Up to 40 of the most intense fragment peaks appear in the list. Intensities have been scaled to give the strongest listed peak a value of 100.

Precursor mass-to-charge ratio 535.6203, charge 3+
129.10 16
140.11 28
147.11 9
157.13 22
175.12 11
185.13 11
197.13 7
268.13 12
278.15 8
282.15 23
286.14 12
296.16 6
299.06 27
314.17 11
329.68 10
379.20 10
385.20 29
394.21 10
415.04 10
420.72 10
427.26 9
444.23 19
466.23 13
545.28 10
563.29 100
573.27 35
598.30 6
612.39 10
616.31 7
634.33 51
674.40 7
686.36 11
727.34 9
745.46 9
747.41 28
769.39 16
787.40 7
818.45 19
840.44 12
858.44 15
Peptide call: MQK[Propionyl]EITALAPSTMK, 0.60
Annotated peaks:
129.10 16 y1-H2O
140.11 28 unknown
147.11 9 y1
157.13 22 internal-AL-CO
175.12 11 unknown
185.13 11 internal-AL
197.13 7 unknown
268.13 12 internal-PST-H2O
278.15 8 y2
282.15 23 y5²⁺
286.14 12 internal-PST
296.16 6 internal-K[Propionyl]E-H2O
299.06 27 unknown
314.17 11 internal-K[Propionyl]E
329.68 10 unknown
379.20 10 y3
385.20 29 b6-H2O²⁺
394.21 10 b6²⁺
415.04 10 unknown
420.72 10 b7-H2O²⁺
427.26 9 internal-K[Propionyl]EI
444.23 19 b3
466.23 13 y4
545.28 10 y5-H2O
563.29 100 y5
573.27 35 b4
598.30 6 unknown
612.39 10 unknown
616.31 7 y6-H2O
634.33 51 y6
674.40 7 unknown
686.36 11 b5
727.34 9 unknown
745.46 9 unknown
747.41 28 y7
769.39 16 b6-H2O
787.40 7 b6
818.45 19 y8
840.44 12 unknown
858.44 15 b7

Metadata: The biological material was derived from Homo sapiens. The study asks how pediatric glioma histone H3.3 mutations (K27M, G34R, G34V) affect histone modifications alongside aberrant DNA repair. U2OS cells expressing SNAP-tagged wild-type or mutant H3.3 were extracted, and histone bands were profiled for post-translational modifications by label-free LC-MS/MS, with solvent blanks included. Conditions of this sample: strain: U2OS; material: cells (histone gel bands from total extract). Digestion enzyme: trypsin. Recorded with HCD fragmentation (instrument: Q Exactive HF).